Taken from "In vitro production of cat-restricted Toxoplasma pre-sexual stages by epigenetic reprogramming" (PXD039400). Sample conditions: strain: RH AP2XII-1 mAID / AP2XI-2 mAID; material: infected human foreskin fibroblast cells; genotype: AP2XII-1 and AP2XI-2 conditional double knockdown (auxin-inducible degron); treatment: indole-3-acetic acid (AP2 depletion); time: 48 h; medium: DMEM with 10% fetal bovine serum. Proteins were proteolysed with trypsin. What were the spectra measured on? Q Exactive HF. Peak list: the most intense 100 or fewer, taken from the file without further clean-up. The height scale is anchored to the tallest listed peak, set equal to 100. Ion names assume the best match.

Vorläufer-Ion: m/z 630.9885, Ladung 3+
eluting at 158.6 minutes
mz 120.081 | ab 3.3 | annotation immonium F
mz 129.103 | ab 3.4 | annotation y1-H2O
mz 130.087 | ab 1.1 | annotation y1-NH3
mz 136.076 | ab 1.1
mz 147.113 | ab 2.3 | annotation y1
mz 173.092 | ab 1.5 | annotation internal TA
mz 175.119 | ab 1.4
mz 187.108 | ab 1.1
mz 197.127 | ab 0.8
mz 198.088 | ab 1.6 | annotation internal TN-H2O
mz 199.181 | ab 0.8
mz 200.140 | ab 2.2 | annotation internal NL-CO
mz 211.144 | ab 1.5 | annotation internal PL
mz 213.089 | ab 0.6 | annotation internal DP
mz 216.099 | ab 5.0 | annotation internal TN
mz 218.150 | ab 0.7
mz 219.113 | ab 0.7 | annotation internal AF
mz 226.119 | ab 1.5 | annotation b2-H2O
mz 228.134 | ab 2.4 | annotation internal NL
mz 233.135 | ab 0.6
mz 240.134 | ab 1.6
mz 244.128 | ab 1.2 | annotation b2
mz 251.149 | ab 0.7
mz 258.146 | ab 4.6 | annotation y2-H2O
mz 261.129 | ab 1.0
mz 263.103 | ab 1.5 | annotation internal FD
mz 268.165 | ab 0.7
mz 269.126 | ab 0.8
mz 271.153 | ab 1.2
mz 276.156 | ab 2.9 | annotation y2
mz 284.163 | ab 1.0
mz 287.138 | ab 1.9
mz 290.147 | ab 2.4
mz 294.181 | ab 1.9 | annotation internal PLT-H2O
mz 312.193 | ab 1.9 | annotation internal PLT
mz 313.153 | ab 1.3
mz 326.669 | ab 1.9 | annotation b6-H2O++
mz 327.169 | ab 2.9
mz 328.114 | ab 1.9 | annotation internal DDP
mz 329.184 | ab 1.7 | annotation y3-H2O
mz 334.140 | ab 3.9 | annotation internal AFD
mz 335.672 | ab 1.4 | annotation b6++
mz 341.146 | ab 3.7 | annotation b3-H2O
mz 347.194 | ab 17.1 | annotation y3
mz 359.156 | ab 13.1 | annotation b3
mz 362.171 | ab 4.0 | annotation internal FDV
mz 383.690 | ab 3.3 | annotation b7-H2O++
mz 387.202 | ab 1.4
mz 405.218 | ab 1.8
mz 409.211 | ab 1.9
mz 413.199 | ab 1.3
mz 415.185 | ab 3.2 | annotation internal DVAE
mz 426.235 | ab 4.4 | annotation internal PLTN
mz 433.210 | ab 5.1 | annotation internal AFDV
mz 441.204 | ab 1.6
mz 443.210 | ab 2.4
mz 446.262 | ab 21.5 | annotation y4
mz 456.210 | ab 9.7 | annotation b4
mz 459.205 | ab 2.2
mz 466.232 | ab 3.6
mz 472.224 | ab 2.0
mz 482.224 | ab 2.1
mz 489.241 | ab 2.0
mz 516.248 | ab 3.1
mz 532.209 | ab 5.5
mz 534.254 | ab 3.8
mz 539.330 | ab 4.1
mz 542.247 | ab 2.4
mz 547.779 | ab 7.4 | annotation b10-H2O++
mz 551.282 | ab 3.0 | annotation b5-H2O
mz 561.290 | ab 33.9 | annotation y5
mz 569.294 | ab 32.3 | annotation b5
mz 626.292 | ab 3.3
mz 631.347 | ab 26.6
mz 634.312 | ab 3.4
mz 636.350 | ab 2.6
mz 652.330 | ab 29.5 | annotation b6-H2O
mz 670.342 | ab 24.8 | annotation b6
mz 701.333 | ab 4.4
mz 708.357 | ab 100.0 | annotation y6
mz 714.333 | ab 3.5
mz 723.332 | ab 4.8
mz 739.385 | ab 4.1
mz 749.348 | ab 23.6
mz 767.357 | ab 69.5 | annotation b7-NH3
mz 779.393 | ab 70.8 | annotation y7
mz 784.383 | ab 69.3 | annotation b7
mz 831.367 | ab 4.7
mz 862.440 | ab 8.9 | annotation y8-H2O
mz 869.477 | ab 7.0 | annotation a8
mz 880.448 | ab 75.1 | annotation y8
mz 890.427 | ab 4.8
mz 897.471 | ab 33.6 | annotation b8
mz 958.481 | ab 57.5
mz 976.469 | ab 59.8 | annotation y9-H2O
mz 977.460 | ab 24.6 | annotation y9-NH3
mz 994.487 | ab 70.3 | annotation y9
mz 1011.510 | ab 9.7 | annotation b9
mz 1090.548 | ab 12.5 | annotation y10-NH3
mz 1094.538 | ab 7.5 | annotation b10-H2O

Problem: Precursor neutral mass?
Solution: Neutral mass = 3 × (m/z − 1.00728) = 1889.944 Da.

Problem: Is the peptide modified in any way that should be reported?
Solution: None to report.

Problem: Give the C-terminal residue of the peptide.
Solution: That is lysine (K).

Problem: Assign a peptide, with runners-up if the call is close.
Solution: KDDPLTNLNTAFDVAEK [99%]

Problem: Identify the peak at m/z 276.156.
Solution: m/z 276.156: y2, the last 2 residues (EK), charge 1+.

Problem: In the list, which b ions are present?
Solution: b2, b3, b4, b5, b6, b7, b8 and b9.